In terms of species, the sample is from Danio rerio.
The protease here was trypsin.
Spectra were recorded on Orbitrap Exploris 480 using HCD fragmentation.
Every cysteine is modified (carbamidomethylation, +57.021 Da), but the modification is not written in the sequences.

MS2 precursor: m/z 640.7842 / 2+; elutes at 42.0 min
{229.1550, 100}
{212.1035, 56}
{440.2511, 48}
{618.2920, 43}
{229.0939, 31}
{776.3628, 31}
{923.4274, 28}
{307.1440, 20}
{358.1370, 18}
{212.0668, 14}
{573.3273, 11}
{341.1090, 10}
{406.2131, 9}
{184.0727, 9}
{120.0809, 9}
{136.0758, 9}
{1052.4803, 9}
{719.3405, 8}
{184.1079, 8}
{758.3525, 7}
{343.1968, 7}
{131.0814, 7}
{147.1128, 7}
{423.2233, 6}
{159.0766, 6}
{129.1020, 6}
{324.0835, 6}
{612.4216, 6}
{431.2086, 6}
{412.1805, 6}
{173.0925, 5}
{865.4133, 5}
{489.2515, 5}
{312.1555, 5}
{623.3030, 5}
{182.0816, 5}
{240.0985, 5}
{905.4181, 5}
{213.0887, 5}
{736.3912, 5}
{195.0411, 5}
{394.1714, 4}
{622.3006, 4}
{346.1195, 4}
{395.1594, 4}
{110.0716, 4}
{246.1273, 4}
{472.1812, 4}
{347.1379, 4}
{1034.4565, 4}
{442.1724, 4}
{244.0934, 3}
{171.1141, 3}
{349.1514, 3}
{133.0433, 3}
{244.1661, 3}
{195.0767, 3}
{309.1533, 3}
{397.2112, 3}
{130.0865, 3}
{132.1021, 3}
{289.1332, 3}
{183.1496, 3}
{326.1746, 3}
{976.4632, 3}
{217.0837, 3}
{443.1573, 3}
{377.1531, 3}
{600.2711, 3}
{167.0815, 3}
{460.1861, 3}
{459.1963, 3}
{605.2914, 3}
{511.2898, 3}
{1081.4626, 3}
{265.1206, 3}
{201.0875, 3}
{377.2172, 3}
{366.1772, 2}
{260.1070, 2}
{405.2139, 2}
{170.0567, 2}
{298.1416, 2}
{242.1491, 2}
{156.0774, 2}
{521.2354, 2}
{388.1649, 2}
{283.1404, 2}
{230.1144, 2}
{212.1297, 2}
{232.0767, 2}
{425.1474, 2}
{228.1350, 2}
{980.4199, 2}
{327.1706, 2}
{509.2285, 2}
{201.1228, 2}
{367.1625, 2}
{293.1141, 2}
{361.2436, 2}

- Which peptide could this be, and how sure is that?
  NNEFGTPDVCK [99%]

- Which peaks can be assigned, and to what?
  y1 at 147.11 | y2 at 307.14 | y3 at 406.21 | y4 at 521.24 | y5 at 618.29 | y6 at 719.34 | y7 at 776.36 | y8 at 923.43 | y9 at 1052.48 | b2 at 229.09 | b3 at 358.14 | y1-H2O at 129.10 | y1-NH3 at 130.09 | y2-H2O at 289.13 | y7-H2O at 758.35 | y8-H2O at 905.42 | y9-H2O at 1034.46 | b2-NH3 at 212.07 | b3-NH3 at 341.11 | PDV internal at 312.16 | imm F at 120.08 | imm C(cam) at 133.04

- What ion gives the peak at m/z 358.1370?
  m/z 358.1370 is labelled b3, which refers to the first 3 residues (NNE), charge 1+.

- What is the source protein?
  Lysosome-associated membrane glycoprotein 1 (cd68, A0ACD6B5I3), residues 294 to 304.